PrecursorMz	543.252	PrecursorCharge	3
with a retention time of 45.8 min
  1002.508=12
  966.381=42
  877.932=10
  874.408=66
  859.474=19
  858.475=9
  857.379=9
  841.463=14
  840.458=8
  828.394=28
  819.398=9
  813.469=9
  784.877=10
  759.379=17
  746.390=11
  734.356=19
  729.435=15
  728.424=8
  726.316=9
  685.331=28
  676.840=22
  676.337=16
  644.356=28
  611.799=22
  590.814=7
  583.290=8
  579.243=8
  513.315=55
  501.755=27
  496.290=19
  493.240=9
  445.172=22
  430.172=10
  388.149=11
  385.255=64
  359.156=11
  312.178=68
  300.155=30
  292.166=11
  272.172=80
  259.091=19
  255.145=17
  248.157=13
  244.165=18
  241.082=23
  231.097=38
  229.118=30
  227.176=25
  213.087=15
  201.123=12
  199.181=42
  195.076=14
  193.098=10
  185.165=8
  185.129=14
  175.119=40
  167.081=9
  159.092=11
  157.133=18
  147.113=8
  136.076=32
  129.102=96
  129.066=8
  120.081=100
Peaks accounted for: 120.081 -> Imm-F, 136.076 -> Imm-Y, 175.119 -> y1, 231.097 -> a2, 241.082 -> b2-H2O, 255.145 -> y2-NH3, 259.091 -> b2, 272.172 -> y2, 292.166 -> int YK, 359.156 -> int KN(deam)D, 385.255 -> y3, 388.149 -> b3-H2O, 445.172 -> b4-H2O, 493.240 -> y8-NH3(2+), 496.290 -> y4-NH3, 501.755 -> y8(2+), 513.315 -> y4, 583.290 -> y9(2+), 611.799 -> y10(2+), 644.356 -> y5, 685.331 -> y11(2+), 759.379 -> y6, 857.379 -> y7-NH3, 874.408 -> y7, 966.381 -> b8-H2O, 1002.508 -> y8
Putative peptide: EEFGYKN(deam)DMQIPR 99%
Modifications: deamidation on N7
Chemical formula: C71H106N18O24S
Theoretical neutral mass: 1626.7348 Da
Share of listed intensity explained: 54%
Bonds covered: 11 of 12
From protein: Large ribosomal subunit protein uL5 (rplE, A1B039)
Organism: Paracoccus denitrificans
Precursor neutral mass: 1626.734 Da
Residues the ladder does not order: none

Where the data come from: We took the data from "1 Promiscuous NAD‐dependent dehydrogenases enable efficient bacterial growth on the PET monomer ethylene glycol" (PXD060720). Sample origin: Paracoccus denitrificans SD1. Experimental condition: material: cells. Peptides were produced with trypsin as the protease. Spectra from Orbitrap Exploris 480, fragmentation method HCD.